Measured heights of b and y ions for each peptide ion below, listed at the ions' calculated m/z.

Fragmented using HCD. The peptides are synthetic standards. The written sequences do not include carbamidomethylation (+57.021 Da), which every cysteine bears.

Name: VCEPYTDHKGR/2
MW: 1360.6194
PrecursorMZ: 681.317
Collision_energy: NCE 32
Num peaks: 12
175.12 10 y1
232.14 9 y2
260.11 35 b2
389.15 15 b3
487.25 61 y8 2+
497.29 28 y4
612.32 8 y5
631.78 21 y10 2+
713.37 13 y6
876.43 10 y7
973.48 100 y8
1102.53 34 y9

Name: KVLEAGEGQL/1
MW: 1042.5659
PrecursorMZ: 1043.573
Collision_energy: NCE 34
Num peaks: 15
228.17 17 b2
260.16 19 y2
317.18 17 y3
341.25 38 b3
446.22 9 y4
470.30 53 b4
503.25 19 y5
541.33 93 b5
574.28 55 y6
598.36 44 b6
703.33 21 y7
727.40 100 b7
784.42 46 b8
816.41 20 y8
912.48 68 b9

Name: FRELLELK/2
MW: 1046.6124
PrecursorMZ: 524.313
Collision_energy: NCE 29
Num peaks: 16
147.11 35 y1
260.20 55 y2
304.18 2 b2
330.20 1 b5 2+
389.24 2 y3
394.72 3 b6 2+
433.22 1 b3
450.78 1 y7 2+
451.26 1 b7 2+
502.32 2 y4
546.30 5 b4
615.41 1 y5
659.39 15 b5
744.45 4 y6
788.43 100 b6
901.51 33 b7

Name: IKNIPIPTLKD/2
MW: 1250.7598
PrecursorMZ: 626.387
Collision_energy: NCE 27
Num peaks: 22
134.04 1 y1
242.19 35 b2
262.14 13 y2
356.23 26 b3
375.22 3 y3
392.23 1 y7 2+
439.28 1 b8 2+
469.31 35 b4
476.27 2 y4
495.82 1 b9 2+
559.87 4 b10 2+
566.37 5 b5
569.85 28 y10 2+
573.32 51 y5
679.45 18 b6
686.41 3 y6
783.46 100 y7
877.55 4 b8
896.55 12 y8
990.63 10 b9
1010.59 51 y9
1138.68 1 y10

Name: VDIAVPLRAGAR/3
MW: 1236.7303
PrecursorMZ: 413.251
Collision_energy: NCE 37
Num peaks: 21
175.12 40 y1
215.10 28 b2
246.16 2 y2
265.66 3 y5 2+
303.18 6 y3
322.20 2 y6 2+
328.19 4 b3
370.73 88 y7 2+
374.21 22 y4
399.22 2 b4
420.26 40 y8 2+
455.78 100 y9 2+
468.29 1 b9 2+
512.32 91 y10 2+
530.32 2 y5
569.84 54 y11 2+
643.40 2 y6
740.45 22 y7
839.52 2 y8
910.56 3 y9
935.57 1 b9

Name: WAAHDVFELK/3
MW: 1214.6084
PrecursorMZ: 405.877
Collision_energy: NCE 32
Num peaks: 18
147.11 88 y1
233.61 2 b4 2+
258.12 1 b2
260.20 100 y2
268.66 1 y4 2+
291.13 4 b5 2+
389.24 16 y3
444.23 58 y7 2+
479.75 17 y8 2+
515.27 20 y9 2+
536.31 47 y4
581.25 6 b5
635.38 20 y5
680.32 5 b6
750.40 44 y6
827.38 2 b7
887.46 8 y7
958.50 1 y8

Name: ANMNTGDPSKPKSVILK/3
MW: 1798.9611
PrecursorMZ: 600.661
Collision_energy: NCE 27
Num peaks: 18
147.11 24 y1
186.09 64 b2
187.14 3 y3 2+
260.20 15 y2
317.13 8 b3
373.28 5 y3
392.77 6 y7 2+
431.17 5 b4
548.86 68 y10 2+
606.37 4 y11 2+
634.88 49 y12 2+
685.41 63 y13 2+
704.27 5 b7
742.43 100 y14 2+
784.53 20 y7
807.95 88 y15 2+
864.97 5 y16 2+
1096.71 7 y10

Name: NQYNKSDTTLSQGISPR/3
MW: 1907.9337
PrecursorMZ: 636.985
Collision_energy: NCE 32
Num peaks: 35
175.12 7 y1
243.11 30 b2
272.17 14 y2
329.19 4 y6 2+
359.20 33 y3
372.70 2 y7 2+
406.17 9 b3
425.69 2 b7 2+
429.25 1 y8 2+
472.29 17 y4
476.21 3 b8 2+
520.22 5 b4
526.74 3 b9 2+
529.31 99 y5
583.28 1 b10 2+
626.79 1 b11 2+
648.31 3 b5
657.37 42 y6
695.37 4 y13 2+
719.33 4 b13 2+
735.34 3 b6
744.40 100 y7
752.39 4 y14 2+
819.39 2 b15 2+
833.92 9 y15 2+
850.37 5 b7
857.48 22 y8
951.42 5 b8
958.53 5 y9
1052.46 10 b9
1059.58 3 y10
1165.55 2 b10
1174.61 2 y11
1252.58 1 b11
1261.64 6 y12

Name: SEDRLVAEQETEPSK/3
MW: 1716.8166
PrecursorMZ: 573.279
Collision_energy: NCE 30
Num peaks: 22
147.11 49 y1
217.08 25 b2
234.14 9 y2
244.61 7 b4 2+
301.15 11 b5 2+
331.20 100 y3
350.68 9 b6 2+
386.20 21 b7 2+
450.72 25 b8 2+
460.24 16 y4
488.21 13 b4
561.29 69 y5
601.29 49 b5
690.33 71 y6
700.36 84 b6
751.38 23 y13 2+
771.40 90 b7
818.39 40 y7
900.44 61 b8
947.43 17 y8
1018.47 20 y9
1028.50 13 b9